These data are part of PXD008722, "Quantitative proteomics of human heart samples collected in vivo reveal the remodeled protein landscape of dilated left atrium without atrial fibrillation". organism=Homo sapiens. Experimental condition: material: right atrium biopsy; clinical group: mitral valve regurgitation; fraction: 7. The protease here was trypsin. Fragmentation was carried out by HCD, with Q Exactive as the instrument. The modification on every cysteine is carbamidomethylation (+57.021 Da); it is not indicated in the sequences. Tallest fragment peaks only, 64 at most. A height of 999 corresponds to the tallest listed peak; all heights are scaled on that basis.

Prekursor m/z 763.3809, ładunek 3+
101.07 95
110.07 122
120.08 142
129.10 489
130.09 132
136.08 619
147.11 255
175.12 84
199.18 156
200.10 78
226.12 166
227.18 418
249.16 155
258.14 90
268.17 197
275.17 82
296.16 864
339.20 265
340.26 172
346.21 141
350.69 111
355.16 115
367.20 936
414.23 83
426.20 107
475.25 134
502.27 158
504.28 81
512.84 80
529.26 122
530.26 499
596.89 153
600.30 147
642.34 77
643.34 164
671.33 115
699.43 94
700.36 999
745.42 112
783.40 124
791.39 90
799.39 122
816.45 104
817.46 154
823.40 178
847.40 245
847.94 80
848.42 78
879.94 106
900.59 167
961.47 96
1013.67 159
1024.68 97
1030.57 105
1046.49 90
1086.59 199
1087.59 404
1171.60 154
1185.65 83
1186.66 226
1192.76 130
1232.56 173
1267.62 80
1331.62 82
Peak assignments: immonium Q 101.07; y1-H2O 129.10; y1-NH3 130.09; immonium Y 136.08; y1 147.11; int AQ 200.10; int PQ 226.12; y2-NH3 258.14; a3 268.17; y2 275.17; b3 296.16; a4 339.20; y3 346.21; y6++ 350.69; int PQE 355.16; b4 367.20; int ADKV 414.23; int PQEA 426.20; y4 475.25; a5 502.27; b5 530.26; b6 643.34; y6 700.36; y7-CH4SO 783.40; y15-CH4SO++ 791.39; y15++ 823.40; y7 847.40; y16-CH4SO++ 847.94; y16++ 879.94; y17++ 961.47; y9 1046.49; b11 1171.60; y11 1232.56; y12-CH4SO 1267.62; y12 1331.62
Ranking: {"[-17.0265]-QLAAYIADKVDAAQM[+15.9949]PQEAQK": "99%"}
Modifications: cyclisation to pyroglutamate on the N-terminus and oxidation on M15
Chemical formula: C99H158N26O34S
Calculated mass: 2287.1154 Da
Backbone bonds with an ion: 14 of 20
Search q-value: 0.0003
Protein match: Dystrophin (DMD, P11532)
Organism: Homo sapiens
Observed mass: 2287.121 Da